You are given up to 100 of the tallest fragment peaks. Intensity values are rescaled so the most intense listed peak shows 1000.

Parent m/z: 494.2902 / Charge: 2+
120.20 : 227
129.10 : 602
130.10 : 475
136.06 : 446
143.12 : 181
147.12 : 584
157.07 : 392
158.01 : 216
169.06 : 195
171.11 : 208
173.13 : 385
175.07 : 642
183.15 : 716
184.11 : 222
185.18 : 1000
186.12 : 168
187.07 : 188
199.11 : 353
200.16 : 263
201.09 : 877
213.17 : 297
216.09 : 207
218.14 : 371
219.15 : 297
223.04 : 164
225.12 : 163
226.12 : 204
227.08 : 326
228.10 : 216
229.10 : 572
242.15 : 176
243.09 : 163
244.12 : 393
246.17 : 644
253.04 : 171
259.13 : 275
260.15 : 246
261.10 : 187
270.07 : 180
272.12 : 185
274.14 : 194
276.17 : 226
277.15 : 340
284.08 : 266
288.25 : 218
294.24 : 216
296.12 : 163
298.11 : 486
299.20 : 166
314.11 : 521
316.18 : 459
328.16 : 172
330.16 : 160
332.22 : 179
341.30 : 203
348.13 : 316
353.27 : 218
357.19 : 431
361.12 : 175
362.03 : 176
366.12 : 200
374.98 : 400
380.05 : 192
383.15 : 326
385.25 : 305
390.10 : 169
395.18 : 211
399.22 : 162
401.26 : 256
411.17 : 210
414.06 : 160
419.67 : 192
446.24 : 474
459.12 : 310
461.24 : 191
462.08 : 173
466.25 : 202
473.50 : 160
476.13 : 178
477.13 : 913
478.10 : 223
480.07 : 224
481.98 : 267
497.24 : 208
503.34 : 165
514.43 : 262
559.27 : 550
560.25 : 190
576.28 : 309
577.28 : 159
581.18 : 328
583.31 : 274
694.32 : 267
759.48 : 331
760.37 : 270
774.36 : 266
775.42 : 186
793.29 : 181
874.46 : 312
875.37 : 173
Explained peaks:
201.09 a2
129.10 y1-18
147.12 y1
229.10 b2
559.27 y4
298.11 b3-18
446.24 y3
316.18 b3
759.48 y6
874.46 y7
259.13 y2-17
276.17 y2
560.25 y4 iso1
875.37 y7 iso1
Match: IDSLLK(+42.01)EK
How sure: 0.99
Modifications: acetylation on K6
Molecular formula: C44H78N10O15
Theoretical neutral mass: 986.5648 Da
Error: +1.0 ppm
Backbone bonds with an ion: 7 of 7
Source protein: CAP-Gly domain-containing linker protein 2 (Clip2, O55156)
Protein positions: 867-874
Organism: Rattus norvegicus
Measured neutral mass: 986.566 Da
Order taken from the database: none

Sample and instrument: The biological source of the sample is Rattus norvegicus. Recorded for this sample: strain: Sprague Dawley; material: ventral tegmental area tissue; extract: RIPA lysate, SDS-PAGE in-gel trypsin digest. Spectra were acquired on Orbitrap Fusion Lumos. MS2 resolution: low (0.5 m/z tolerance).